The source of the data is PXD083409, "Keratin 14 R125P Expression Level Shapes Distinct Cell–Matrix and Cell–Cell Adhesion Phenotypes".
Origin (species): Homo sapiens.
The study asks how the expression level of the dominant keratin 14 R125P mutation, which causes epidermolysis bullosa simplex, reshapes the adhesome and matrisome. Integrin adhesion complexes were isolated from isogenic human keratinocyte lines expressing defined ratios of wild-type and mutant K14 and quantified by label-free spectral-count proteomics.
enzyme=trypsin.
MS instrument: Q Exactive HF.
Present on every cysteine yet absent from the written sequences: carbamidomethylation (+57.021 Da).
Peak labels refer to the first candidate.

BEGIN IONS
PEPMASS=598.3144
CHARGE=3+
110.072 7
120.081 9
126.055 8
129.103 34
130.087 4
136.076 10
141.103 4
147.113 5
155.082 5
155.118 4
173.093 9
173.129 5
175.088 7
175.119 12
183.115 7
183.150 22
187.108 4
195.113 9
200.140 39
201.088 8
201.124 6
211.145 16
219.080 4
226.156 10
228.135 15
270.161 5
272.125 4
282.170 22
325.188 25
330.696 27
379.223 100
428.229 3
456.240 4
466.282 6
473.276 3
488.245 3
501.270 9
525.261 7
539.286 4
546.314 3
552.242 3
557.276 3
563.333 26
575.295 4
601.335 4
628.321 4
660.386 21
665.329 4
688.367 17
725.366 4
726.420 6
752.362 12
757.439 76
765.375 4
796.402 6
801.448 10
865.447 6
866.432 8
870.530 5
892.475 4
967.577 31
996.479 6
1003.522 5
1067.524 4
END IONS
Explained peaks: y(1)+ (175.119), y(4)+ (552.242), y(5)+ (665.329), y(6)+ (752.362), y(7)+ (865.447), y(8)+ (1067.524), b(5)+ (501.270), b(7)+ (726.420), y(4)-CH4SO+ (488.245), y(5)-CH4SO+ (601.335), y(6)-CH4SO+ (688.367), y(7)-CH4SO+ (801.448), y(8)-CH4SO+ (1003.522), y(8)-H2O++ (525.261), b(8)-NH3++ (456.240), a(5)+ (473.276)
Leading candidate: KGTDVPKW[Oxidation]ISIM[Oxidation]TER (0.40)